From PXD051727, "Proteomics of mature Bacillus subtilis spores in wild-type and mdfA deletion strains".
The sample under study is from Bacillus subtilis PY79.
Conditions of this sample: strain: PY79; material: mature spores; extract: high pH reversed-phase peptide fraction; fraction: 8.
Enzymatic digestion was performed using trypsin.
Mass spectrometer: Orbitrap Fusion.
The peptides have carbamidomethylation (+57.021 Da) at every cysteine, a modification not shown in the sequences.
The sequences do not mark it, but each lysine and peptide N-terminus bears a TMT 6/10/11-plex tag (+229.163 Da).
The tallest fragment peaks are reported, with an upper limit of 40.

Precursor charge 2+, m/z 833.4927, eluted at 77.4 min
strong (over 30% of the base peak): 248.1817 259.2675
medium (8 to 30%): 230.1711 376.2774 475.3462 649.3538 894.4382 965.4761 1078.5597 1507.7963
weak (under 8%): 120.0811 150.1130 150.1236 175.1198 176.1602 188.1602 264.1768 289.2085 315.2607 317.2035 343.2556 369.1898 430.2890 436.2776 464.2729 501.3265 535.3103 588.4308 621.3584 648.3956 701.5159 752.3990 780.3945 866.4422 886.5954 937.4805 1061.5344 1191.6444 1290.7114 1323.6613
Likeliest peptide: SFANMNALIVK (99%)
Modified residues: only the fixed ones
Calculated monoisotopic mass: 1664.9689 Da
Precursor mass error: +1.1 ppm
Share of listed intensity explained: 47%
Protein: Glycine--tRNA ligase beta subunit (glyS, P54381)
Position in protein: 669-679
Precursor neutral mass: 1664.971 Da
Residues whose order the peaks leave open: none
Assignments: 120.0811 immonium F; 230.1711 cleaved tag; 289.2085 a1; 317.2035 b1; 376.2774 y1; 436.2776 a2; 464.2729 b2; 475.3462 y2; 535.3103 b3; 588.4308 y3; 621.3584 a4; 649.3538 b4; 701.5159 y4; 752.3990 a5; 780.3945 b5; 866.4422 a6; 886.5954 y6; 894.4382 b6; 937.4805 a7; 965.4761 b7; 1061.5344 b8-NH3; 1078.5597 b8; 1191.6444 b9; 1290.7114 b10